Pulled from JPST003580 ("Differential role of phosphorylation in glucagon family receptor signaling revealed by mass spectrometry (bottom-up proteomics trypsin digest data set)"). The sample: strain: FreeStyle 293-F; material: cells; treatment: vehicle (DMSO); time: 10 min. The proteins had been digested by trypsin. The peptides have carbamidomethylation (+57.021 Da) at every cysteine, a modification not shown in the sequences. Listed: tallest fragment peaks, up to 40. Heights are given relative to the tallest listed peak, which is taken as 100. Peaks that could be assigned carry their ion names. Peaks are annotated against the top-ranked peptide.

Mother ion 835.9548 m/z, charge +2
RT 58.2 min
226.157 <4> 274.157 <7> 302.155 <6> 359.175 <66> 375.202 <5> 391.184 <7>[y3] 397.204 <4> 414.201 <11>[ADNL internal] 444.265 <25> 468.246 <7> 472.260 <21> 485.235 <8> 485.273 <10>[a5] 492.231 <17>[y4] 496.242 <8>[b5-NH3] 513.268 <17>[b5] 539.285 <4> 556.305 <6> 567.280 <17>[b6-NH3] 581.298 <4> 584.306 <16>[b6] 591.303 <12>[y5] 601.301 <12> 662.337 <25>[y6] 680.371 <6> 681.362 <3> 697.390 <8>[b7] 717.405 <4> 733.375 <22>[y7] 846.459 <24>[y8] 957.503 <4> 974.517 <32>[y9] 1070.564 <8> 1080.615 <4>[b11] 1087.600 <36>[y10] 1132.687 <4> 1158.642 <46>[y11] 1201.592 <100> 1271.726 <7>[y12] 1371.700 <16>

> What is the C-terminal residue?
Residue: lysine (K).

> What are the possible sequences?
VADNLAIQLAAVTEDK
Confidence: 99%

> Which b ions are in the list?
b5, b6, b7 and b11.